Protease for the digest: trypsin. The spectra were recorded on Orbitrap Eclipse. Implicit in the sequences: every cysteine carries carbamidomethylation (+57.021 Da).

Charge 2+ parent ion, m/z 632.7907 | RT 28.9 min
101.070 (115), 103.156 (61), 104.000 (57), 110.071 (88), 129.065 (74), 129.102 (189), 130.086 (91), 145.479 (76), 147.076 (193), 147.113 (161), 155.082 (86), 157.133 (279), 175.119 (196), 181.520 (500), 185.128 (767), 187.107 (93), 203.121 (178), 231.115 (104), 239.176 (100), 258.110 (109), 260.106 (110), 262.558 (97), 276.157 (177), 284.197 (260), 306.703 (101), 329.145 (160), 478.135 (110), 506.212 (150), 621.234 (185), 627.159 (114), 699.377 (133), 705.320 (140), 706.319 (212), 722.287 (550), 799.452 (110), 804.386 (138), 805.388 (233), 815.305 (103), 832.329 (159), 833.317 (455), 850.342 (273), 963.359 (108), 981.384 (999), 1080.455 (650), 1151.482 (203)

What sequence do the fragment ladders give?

Precursor m/z 632.7907 at 2+ works out to 1263.567 Da neutral mass.

y series read C-terminus first; origin at water plus a proton (19.018):
y1 147.113: +128.095 = K
y2 276.157: +129.044 = E
y4 506.212: +230.055 = perhaps D + D
y5 621.234: +115.022 = D
y6 722.287: +101.053 = T
y7 850.342: +128.055 = Q
y8 981.384: +131.042 = M
y9 1080.455: +99.071 = V
y10 1151.482: +71.027 = A
Remaining mass between the last y ion and MH+: 113.09 = L/I

Series: b; read from: N-terminus; start: a proton (1.007):
b2 185.128: +184.121 = possibly A + L/I (order not shown)
b3 284.197: +99.069 = V

Together the steps give LAVMQTD(230.055 Da)EK, with each open stretch written as its mass. Leu and Ile weigh the same, so both are written L.

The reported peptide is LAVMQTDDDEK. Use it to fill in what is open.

230.055 = DD (calculated 230.054)
The whole peptide comes to 1263.565 Da, against 1263.567 measured.

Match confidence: very strong
Identified fragments: {"immonium Q": 101.070, "y1-H2O": 129.102, "y1-NH3": 130.086, "y1": 147.113, "a2": 157.133, "b2": 185.128, "internal-VM-CO": 203.121, "internal-VM": 231.115, "internal-MQ": 260.106, "y2": 276.157, "b3": 284.197, "y4": 506.212, "y5": 621.234, "y6": 722.287, "y7-H2O": 832.329, "y7-NH3": 833.317, "y7": 850.342, "y8-H2O": 963.359, "y8": 981.384, "y9": 1080.455, "y10": 1151.482}